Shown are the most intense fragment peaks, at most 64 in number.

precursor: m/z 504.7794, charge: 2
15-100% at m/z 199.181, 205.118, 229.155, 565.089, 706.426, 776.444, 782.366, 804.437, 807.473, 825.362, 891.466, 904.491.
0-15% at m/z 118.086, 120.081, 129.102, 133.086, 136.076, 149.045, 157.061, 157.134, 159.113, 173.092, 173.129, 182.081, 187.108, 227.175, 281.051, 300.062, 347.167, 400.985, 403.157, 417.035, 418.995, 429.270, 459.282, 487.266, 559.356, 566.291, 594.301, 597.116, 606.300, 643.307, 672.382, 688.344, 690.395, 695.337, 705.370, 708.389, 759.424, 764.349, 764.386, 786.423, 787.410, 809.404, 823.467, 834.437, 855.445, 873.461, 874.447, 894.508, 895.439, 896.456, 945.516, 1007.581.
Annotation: 118.086 is y1 | 120.081 is Imm-F | 187.108 is y2-H2O | 205.118 is y2 | 559.356 is y5 | 606.300 is b5 | 688.344 is b6-NH3 | 705.370 is b6 | 706.426 is y6 | 776.444 is a7 | 786.423 is b7-H2O | 787.410 is b7-NH3 | 804.437 is b7 | 807.473 is y7 | 873.461 is b8-H2O | 874.447 is b8-NH3 | 891.466 is b8 | 894.508 is y8
Proposed peptide: NSTFRVVSV, 99%
Modified residues: none
Monoisotopic mass: 1007.5400 Da
Precursor error: +4.2 ppm
Cleavages seen: 8 of 8

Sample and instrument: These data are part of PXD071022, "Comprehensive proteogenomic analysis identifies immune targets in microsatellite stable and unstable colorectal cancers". Organism: Homo sapiens. Conditions of this sample: material: primary tumor tissue (colon); clinical group: colorectal signet ring cell carcinoma; extract: HLA class I peptides (W6/32 immunoprecipitation). The samples were not digested with a protease. Acquired on Orbitrap Ascend.